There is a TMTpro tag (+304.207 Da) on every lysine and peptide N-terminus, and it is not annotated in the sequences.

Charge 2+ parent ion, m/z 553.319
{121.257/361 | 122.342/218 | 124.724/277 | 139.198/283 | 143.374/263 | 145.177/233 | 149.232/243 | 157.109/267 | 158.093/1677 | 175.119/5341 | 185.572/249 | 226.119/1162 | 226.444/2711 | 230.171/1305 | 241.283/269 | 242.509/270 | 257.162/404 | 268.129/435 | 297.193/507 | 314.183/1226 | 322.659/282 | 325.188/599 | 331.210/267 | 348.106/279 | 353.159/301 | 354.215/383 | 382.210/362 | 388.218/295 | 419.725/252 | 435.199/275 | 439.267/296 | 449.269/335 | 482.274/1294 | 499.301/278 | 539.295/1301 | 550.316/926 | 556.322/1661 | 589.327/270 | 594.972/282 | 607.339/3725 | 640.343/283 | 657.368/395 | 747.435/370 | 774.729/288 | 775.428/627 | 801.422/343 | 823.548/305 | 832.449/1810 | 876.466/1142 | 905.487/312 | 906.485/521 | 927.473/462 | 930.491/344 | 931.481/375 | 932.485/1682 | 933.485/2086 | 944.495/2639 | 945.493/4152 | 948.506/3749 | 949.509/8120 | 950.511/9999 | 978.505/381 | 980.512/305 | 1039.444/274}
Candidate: GSTGPAGVR (prob. 0.99)
Modifications: only the fixed ones; Elemental formula: C40[13C]7H81N13[15N]2O15; Explained intensity: 33%; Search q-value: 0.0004; Protein's organism: Rattus norvegicus; Observed mass: 1104.623 Da; Order taken from the database: G1-S2, P5-A6
Assigned peaks:
mz,ion
175.119,y1
331.210,y3
499.301,y5
556.322,y6
657.368,y7
449.269,b2
550.316,b3
607.339,b4
775.428,b6
832.449,b7
157.109,y1-H2O
158.093,y1-NH3
257.162,y2-NH3
314.183,y3-NH3
482.274,y5-NH3
539.295,y6-NH3
640.343,y7-NH3
589.327,b4-H2O
747.435,a6
226.119,internal-GPA
325.188,internal-PAGV

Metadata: The sample under study is from Rattus norvegicus. Sample details: material: whole brain. The protease used was trypsin. The instrument in this experiment was Orbitrap Fusion; ions were fragmented by HCD.